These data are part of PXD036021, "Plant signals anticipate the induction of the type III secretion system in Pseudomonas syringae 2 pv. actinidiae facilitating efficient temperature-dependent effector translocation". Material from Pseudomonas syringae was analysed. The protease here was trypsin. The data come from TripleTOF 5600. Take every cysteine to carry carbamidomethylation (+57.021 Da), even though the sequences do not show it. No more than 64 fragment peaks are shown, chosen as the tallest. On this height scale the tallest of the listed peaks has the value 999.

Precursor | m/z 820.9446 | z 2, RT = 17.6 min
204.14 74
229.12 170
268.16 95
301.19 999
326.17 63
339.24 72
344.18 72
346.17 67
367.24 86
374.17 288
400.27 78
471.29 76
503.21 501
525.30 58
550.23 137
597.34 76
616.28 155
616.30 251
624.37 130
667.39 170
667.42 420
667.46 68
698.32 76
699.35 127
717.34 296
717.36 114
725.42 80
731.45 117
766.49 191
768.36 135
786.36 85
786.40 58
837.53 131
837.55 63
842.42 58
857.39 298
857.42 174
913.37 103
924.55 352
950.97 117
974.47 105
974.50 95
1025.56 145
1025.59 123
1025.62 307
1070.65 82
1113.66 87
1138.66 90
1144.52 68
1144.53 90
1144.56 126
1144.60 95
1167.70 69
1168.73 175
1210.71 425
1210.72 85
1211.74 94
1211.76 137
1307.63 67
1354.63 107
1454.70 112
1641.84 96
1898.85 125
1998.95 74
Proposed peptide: [Gln->pyro-Glu]-QYVELTSAVPVAVPGK 0.99
Modified residues: cyclisation to pyroglutamate on the N-terminus; Mass error: -4.6 ppm; Matched intensity: 48%; Bond coverage: 10 of 15; Residues whose order the peaks leave open: Q1-V3, P10-V11, A12-V13, G15-K16
Peaks accounted for: {"204.14": "y2", "229.12": "internal VE", "268.16": "internal AVP", "301.19": "y3", "346.17": "a3", "374.17": "b3", "471.29": "y5", "503.21": "b4", "616.30": "b5", "667.42": "y7", "699.35": "b6-H2O", "717.34": "b6", "766.49": "y8", "786.36": "b7-H2O", "837.53": "y9", "857.39": "b8-H2O", "924.55": "y10", "974.47": "b9", "1025.59": "y11"}